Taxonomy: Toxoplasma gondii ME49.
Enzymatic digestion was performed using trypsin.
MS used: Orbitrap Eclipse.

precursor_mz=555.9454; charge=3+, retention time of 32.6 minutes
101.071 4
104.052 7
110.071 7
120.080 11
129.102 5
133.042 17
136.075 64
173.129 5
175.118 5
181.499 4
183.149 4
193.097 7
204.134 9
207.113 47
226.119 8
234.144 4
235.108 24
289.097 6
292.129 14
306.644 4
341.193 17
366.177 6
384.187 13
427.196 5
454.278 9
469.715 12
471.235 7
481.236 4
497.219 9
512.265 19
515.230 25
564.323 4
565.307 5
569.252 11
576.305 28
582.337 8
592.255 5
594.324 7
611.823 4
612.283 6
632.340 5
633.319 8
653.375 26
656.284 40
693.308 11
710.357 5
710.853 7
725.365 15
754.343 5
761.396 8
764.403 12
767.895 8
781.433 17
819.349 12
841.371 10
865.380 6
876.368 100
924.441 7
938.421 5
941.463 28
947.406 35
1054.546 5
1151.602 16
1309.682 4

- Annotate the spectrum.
  y_2 +GK (204.134) | y_3 +H (341.193) | y_4 +L (454.278) | y_5 +Q (582.337) | y_6 +A (653.375) | y_7 +Q (781.433) | y_8 +C(cam) (941.463) | y_8^2+ (471.235) | y_9 +I (1054.546) | y_10 +P (1151.602) | y_10^2+ (576.305) | y_11^2+ +A (611.823) | y_12 +S (1309.682) | y_14^2+ +PQ (767.895) | y_14^3+ (512.265) | b_5 (515.230) | b_6 +P (612.283) | b_7 +I (725.365) | y_1-H2O (129.102) | y_5-NH3 (565.307) | y_7-NH3 (764.403) | y_8-NH3 (924.441) | y_13-H2O^2+ (710.357) | y_13-NH3^2+ (710.853) | b_5-H2O (497.219) | int. PQSA (384.187) | int. PQSAPI (594.324) | immonium Q (101.071) | immonium M (104.052) | immonium H (110.071) | immonium C(cam) (133.042)

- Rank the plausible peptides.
  MPQSAPIC(cam)QAQLHGK
Probability correct: 0.99
Probable second peptide in the scan: YAGYSSC(cam)FR, 2+, precursor 555.74. Ions: y_1 (175.118) | b_2 (235.108) | b_3 (292.129) | y_4 (569.252) | y_5 (656.284) | y_6 (819.349) | y_7 (876.368) | y_8 (947.406)